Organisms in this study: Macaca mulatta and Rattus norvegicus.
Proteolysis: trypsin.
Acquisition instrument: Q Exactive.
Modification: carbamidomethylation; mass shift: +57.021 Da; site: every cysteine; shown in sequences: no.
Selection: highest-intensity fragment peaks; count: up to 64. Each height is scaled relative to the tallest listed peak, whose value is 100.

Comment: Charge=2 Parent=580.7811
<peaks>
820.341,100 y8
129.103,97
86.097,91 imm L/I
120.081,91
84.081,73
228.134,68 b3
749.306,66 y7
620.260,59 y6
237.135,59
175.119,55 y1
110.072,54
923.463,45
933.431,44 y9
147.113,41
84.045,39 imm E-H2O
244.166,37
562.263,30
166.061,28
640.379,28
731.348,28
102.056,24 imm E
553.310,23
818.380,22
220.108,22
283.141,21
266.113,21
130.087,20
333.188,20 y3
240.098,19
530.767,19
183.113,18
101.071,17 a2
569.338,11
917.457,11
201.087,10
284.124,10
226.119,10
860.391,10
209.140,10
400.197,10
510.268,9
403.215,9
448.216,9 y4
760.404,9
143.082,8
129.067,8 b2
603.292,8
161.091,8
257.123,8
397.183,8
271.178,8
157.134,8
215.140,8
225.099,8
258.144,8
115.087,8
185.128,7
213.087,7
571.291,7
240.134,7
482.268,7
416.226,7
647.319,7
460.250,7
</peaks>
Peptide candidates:
- AGVLAEGDDASR: 0.99
Mods: none; Molecular formula: C46H77N15O20; Theoretical neutral mass: 1159.5469 Da; Error: +0.6 ppm; Explained intensity: 36%; Bonds covered: 8 of 11; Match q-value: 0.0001; Observed mass: 1159.548 Da